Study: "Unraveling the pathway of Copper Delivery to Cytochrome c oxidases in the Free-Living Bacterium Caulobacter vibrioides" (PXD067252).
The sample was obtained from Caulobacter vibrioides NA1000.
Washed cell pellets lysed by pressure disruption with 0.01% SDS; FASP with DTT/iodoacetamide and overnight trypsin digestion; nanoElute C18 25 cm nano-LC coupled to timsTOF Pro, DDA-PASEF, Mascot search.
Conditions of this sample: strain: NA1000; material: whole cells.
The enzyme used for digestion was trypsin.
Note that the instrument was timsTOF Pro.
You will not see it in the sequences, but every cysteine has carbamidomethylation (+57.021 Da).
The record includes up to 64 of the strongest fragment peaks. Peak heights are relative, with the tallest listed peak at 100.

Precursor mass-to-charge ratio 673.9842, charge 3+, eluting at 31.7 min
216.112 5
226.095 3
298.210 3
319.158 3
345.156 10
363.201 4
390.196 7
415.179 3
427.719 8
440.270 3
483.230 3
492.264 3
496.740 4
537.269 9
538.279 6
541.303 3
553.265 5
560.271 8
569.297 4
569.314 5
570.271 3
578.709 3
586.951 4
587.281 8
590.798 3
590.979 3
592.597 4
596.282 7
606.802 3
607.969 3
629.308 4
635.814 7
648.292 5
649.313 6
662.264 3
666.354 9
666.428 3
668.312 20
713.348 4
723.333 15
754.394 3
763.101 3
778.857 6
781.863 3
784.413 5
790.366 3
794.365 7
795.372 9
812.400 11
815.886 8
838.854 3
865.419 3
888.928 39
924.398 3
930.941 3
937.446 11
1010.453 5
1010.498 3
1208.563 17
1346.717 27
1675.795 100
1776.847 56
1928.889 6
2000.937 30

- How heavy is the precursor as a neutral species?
  The neutral mass is 2018.931 Da, from (m/z − 1.00728) × 3.

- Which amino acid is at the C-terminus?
  Lysine, written K.

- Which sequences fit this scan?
  GWTPDRVPTSEAGEFAN(deam)GK
Posterior probability: 95%

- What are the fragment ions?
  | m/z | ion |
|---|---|
| 319.16 | y3 |
| 390.20 | y4 |
| 537.27 | y5 |
| 723.33 | y7 |
| 794.37 | y8 |
| 1010.45 | y10 |
| 1208.56 | y12 |
| 1675.80 | y16 |
| 1776.85 | y17 |
| 888.93 | y17++ |
| 345.16 | b3 |
| 713.35 | b6 |
| 812.40 | b7 |
| 1010.50 | b9 |
| 649.31 | b12++ |
| 815.89 | b15++ |
| 648.29 | y6-H2O |
| 226.10 | b2-H2O |
| 795.37 | b7-NH3 |
| 216.11 | a2 |
| 784.41 | a7 |
| 668.31 | prec-NH3+++ |
| 666.35 | internal-PDRVPT |

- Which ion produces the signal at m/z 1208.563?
  It is y12 at m/z 1208.563: the last 12 residues (PTSEAGEFANGK), charge 1+.

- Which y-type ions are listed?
  y3, y4, y5, y7, y8, y10, y12, y16 and y17.